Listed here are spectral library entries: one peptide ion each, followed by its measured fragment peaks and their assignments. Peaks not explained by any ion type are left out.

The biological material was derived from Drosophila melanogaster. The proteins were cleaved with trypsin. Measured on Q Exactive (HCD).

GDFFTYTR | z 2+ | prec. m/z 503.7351
1. ion 112.087: 1.2 Imm-R-NH3
2. ion 120.081: 100.0 Imm-F
3. ion 136.075: 29.3 Imm-Y
4. ion 145.061: 3.2 a2
5. ion 158.092: 2.7 y1-NH3
6. ion 173.056: 3.7 b2
7. ion 175.119: 14.6 y1
8. ion 237.122: 3.1 int. TY-CO
9. ion 249.123: 2.1 int. FT
10. ion 259.139: 5.9 y2-NH3
11. ion 265.118: 2.4 int. TY
12. ion 267.149: 8.3 int. FF-CO
13. ion 276.166: 4.0 y2
14. ion 292.130: 2.8 a3
15. ion 295.143: 2.5 int. FF
16. ion 302.113: 1.6 b3-H2O
17. ion 320.123: 3.8 b3
18. ion 408.704: 1.3 y6-H2O^2
19. ion 422.201: 2.4 y3-NH3
20. ion 439.229: 10.1 y3
21. ion 523.254: 1.8 y4-NH3
22. ion 540.277: 37.9 y4
23. ion 669.333: 5.9 y5-H2O
24. ion 687.345: 24.5 y5
25. ion 834.414: 5.1 y6
Estimated probability: 99%

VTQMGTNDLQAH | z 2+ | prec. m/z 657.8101
1. ion 101.071: 100.0 Imm-Q
2. ion 104.053: 15.2 Imm-M
3. ion 110.072: 75.7 Imm-H
4. ion 156.077: 77.1 y1
5. ion 173.128: 42.1 a2
6. ion 183.112: 40.7 b2-H2O
7. ion 201.123: 28.1 b2
8. ion 227.115: 36.3 y2
9. ion 311.171: 54.7 b3-H2O
10. ion 329.182: 19.5 b3
11. ion 337.161: 11.1 y3-H2O
12. ion 338.144: 19.0 y3-NH3
13. ion 355.170: 17.5 y3
14. ion 388.145: 10.5 int. GTND
15. ion 468.255: 11.1 y4
16. ion 548.748: 20.7 y10-H2O^2
17. ion 583.288: 15.0 y5
18. ion 697.332: 18.2 y6
19. ion 798.364: 13.5 y7
20. ion 837.382: 11.8 y8-H2O
21. ion 855.397: 49.8 y8
22. ion 986.436: 30.3 y9
Estimated probability: 99%

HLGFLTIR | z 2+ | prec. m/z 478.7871
1. ion 110.072: 100.0 Imm-H
2. ion 112.087: 2.2 Imm-R-NH3
3. ion 120.081: 39.4 Imm-F
4. ion 143.118: 4.3 int. LG-CO
5. ion 158.092: 3.8 y1-NH3
6. ion 171.113: 3.3 int. LG
7. ion 175.119: 22.0 y1
8. ion 177.102: 5.6 int. GF-CO
9. ion 187.144: 5.6 int. LT-CO
10. ion 197.128: 2.1 int. LT-H2O
11. ion 205.097: 2.8 int. GF
12. ion 215.139: 3.8 int. LT
13. ion 223.155: 33.7 a2
14. ion 251.150: 22.5 b2
15. ion 271.177: 2.9 y2-NH3
16. ion 288.203: 5.9 y2
17. ion 290.160: 2.3 b3-H2O
18. ion 308.172: 1.7 b3
19. ion 318.182: 2.0 int. LGF
20. ion 372.224: 1.4 y3-NH3
21. ion 419.227: 4.2 int. GFLT
22. ion 437.230: 1.4 b4-H2O
23. ion 455.236: 1.4 b4
24. ion 469.782: 1.7 precursor-H2O^2
25. ion 649.403: 2.1 y5
26. ion 689.399: 2.4 y6-NH3
27. ion 706.424: 29.1 y6
28. ion 819.507: 14.7 y7
Estimated probability: 99%